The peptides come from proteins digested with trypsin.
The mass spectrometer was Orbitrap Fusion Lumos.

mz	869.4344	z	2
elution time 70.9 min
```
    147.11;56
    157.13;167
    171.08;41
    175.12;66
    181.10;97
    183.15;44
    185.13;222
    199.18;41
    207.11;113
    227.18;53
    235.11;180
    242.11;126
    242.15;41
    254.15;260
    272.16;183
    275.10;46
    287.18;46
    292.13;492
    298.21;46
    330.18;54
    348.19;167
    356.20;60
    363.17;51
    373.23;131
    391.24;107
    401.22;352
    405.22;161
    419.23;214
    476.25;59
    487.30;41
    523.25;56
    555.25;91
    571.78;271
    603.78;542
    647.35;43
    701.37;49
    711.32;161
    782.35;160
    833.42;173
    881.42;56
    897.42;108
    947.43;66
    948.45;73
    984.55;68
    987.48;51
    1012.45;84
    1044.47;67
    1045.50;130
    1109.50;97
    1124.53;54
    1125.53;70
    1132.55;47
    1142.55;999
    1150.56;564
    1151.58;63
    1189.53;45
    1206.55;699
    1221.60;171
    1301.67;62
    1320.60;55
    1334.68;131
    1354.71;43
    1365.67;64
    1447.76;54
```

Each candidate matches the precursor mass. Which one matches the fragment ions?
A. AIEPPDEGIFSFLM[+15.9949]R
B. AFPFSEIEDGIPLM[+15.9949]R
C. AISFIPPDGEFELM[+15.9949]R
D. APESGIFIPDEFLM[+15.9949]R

(C)
b and y ions matched: 2 for A, 2 for B, 10 for C and 1 for D.

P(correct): 99%
Ions assigned:
m/z 175.12: y1+
m/z 897.42: y7+
m/z 1012.45: y8+
m/z 1109.50: y9+
m/z 555.25: y9++
m/z 1206.55: y10+
m/z 603.78: y10++
m/z 185.13: b2+
m/z 272.16: b3+
m/z 419.23: b4+
m/z 647.35: y5-CH4SO+
m/z 833.42: y7-CH4SO+
m/z 948.45: y8-CH4SO+
m/z 1045.50: y9-CH4SO+
m/z 523.25: y9-CH4SO++
m/z 1142.55: y10-CH4SO+
m/z 1189.53: y10-NH3+
m/z 571.78: y10-CH4SO++
m/z 254.15: b3-H2O+
m/z 401.22: b4-H2O+
m/z 157.13: a2+
m/z 391.24: a4+
m/z 330.18: internal ISF-H2O
m/z 348.19: internal ISF